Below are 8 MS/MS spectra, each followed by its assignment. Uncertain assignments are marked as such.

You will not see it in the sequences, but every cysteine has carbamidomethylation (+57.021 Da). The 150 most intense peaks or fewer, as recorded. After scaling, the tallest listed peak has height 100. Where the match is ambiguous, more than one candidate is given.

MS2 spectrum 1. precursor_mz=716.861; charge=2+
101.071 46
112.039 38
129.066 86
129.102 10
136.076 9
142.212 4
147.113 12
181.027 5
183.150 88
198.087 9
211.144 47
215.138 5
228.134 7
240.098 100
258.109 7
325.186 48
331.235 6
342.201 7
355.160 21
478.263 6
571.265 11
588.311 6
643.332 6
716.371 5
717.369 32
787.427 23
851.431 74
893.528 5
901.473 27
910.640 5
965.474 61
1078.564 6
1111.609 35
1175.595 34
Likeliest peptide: (+42.01)-SQPINPFEM(+15.99)ALK (confidence 99%)
Cleavages seen: 7 of 11
Species: Nitrososphaera viennensis
Order not shown by the fragments: S1-Q2, P6-E8, A10-L11
Explained peaks: 101.071 [immonium Q], 129.102 [y1-H2O], 147.113 [y1], 240.098 [b2-H2O], 258.109 [b2], 325.186 [internal PIN], 331.235 [y3], 355.160 [b3], 478.263 [y4], 588.311 [y10²⁺], 643.332 [y11-H2O²⁺], 851.431 [y7], 901.473 [y8-CH4SO], 965.474 [y8], 1078.564 [y9], 1111.609 [y10-CH4SO], 1175.595 [y10]

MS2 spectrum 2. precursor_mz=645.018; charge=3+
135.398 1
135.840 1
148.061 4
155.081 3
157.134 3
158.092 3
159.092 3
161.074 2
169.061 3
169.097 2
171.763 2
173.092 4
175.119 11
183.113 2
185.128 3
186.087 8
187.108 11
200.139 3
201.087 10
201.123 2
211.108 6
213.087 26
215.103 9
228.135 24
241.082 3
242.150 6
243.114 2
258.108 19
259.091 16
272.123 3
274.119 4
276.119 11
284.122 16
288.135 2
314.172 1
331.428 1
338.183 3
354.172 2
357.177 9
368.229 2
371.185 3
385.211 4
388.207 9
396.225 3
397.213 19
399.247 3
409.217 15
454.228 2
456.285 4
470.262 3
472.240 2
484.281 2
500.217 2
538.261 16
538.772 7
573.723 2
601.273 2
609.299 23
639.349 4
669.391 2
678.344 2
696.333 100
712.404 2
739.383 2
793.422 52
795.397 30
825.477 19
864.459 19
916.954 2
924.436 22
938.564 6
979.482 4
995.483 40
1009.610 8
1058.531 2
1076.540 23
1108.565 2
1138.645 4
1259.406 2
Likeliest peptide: VQELKNILAEVSAEAYR (confidence 99%)
Cleavages seen: 14 of 16
Species: Nitrososphaera viennensis
Order not shown by the fragments: V1-Q2, K5-N6
Explained peaks: 157.134 [internal LA-CO], 158.092 [y1-NH3], 169.097 [internal VS-H2O], 173.092 [internal AE-CO], 175.119 [y1], 185.128 [internal LA], 187.108 [internal VS], 200.139 [a2], 201.087 [internal AE], 211.108 [b2-NH3], 228.135 [b2], 258.108 [internal QE], 272.123 [internal AEA], 314.172 [internal LAE], 338.183 [y2], 357.177 [b3], 409.217 [y3], 470.262 [b4], 538.261 [y4], 609.299 [y5], 639.349 [precursor-NH3³⁺], 696.333 [y6], 712.404 [b6], 795.397 [y7], 825.477 [b7], 924.436 [y8], 938.564 [b8], 995.483 [y9], 1009.610 [b9], 1108.565 [y10], 1138.645 [b10]

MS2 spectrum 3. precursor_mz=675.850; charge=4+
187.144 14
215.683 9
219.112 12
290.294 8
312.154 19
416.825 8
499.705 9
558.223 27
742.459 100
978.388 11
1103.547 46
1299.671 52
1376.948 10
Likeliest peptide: IDKFLEYFTIMPVDMDPSGVVRK (confidence 60%)
Explained peaks: 312.154 [internal PVD], 558.223 [internal PVDMD], 742.459 [y7], 1103.547 [y10], 1299.671 [y12]

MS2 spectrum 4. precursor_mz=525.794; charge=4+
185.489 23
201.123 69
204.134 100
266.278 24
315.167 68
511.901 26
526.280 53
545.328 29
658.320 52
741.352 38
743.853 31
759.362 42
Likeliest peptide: GVRESETVDLEKLVLVEGK (confidence 60%)
Explained peaks: 201.123 [internal TV], 204.134 [y2], 315.167 [y3-H2O], 545.328 [y5], 658.320 [b6], 741.352 [b7-H2O], 759.362 [b7]

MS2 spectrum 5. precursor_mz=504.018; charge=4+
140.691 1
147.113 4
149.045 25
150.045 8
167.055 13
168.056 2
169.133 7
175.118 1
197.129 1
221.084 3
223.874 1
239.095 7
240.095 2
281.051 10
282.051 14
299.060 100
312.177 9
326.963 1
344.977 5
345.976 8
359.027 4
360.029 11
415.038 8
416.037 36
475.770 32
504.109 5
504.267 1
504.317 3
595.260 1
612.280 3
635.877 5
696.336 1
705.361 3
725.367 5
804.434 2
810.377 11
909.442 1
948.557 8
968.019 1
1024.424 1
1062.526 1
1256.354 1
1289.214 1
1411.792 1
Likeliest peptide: IGTGGTFKDGQIILQGDHR (confidence 90%)
Cleavages seen: 5 of 18
Species: Nitrososphaera viennensis
Order not shown by the fragments: I1-Q11, Q15-D17
Explained peaks: 175.118 [y1], 312.177 [y2], 595.260 [y5-NH3], 612.280 [y5], 725.367 [y6], 1062.526 [b11]

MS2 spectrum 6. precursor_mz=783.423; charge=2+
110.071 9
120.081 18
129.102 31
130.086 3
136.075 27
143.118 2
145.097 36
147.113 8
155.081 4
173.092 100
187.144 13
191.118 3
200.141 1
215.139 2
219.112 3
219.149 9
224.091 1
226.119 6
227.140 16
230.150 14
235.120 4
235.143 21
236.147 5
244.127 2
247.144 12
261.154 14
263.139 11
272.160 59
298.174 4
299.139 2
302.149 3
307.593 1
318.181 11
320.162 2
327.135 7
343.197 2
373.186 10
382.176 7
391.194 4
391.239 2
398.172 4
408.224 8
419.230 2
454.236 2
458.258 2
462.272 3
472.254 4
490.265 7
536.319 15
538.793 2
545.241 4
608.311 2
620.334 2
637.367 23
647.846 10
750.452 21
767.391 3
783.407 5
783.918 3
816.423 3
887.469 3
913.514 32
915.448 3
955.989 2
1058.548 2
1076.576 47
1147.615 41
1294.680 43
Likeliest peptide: TAVFAYYITKFNK (confidence 99%)
Cleavages seen: 11 of 12
Species: Nitrososphaera viennensis
Order not shown by the fragments: T1-A2
Explained peaks: 120.081 [immonium F], 129.102 [y1-H2O], 130.086 [y1-NH3], 136.075 [immonium Y], 145.097 [a2], 147.113 [y1], 155.081 [b2-H2O], 173.092 [b2], 187.144 [internal IT-CO], 191.118 [internal FA-CO], 215.139 [internal IT], 219.112 [internal FA], 219.149 [internal VF-CO], 230.150 [internal TK], 244.127 [y2-NH3], 247.144 [internal VF], 261.154 [y2], 272.160 [b3], 299.139 [internal YY-CO], 318.181 [internal AVF], 327.135 [internal YY], 382.176 [internal FAY], 391.194 [y3-NH3], 398.172 [internal AYY], 408.224 [y3], 419.230 [b4], 462.272 [a5], 472.254 [b5-H2O], 490.265 [b5], 536.319 [y4], 538.793 [y8²⁺], 545.241 [internal FAYY], 620.334 [y5-NH3], 637.367 [y5], 647.846 [y10²⁺], 750.452 [y6], 913.514 [y7], 1076.576 [y8], 1147.615 [y9], 1294.680 [y10]

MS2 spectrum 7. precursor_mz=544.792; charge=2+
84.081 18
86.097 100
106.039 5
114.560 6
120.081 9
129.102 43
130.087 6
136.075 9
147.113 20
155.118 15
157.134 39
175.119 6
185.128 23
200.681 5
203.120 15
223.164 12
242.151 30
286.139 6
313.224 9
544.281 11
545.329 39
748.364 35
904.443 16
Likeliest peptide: LAGVLEMAER (confidence 90%)
Cleavages seen: 4 of 9
Species: Nitrososphaera viennensis
Order not shown by the fragments: L1-A2, L5-E9
Explained peaks: 86.097 [immonium L/I], 157.134 [a2], 175.119 [y1], 185.128 [b2], 242.151 [b3], 748.364 [y6], 904.443 [y8]

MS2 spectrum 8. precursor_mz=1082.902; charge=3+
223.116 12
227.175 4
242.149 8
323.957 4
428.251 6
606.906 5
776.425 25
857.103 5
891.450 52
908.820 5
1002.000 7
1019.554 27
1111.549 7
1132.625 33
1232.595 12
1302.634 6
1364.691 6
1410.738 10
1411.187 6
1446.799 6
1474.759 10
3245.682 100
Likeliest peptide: SVIQSEVDLMDRLDSLAEIIKDSNVTSLR (confidence 60%)
Explained peaks: 227.175 [internal II], 242.149 [internal IQ], 428.251 [b4], 776.425 [y7], 891.450 [y8], 1019.554 [y9], 1132.625 [y10]

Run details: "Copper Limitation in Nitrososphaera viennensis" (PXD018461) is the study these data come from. Species of origin: Nitrososphaera viennensis EN76. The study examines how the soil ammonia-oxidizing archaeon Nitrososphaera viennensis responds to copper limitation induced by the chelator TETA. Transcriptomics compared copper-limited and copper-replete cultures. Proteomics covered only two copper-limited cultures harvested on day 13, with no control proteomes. Digest: trypsin. For these measurements the instrument was Q Exactive Plus. Where isotope peaks gave a fragment's charge, it was converted to its singly charged m/z.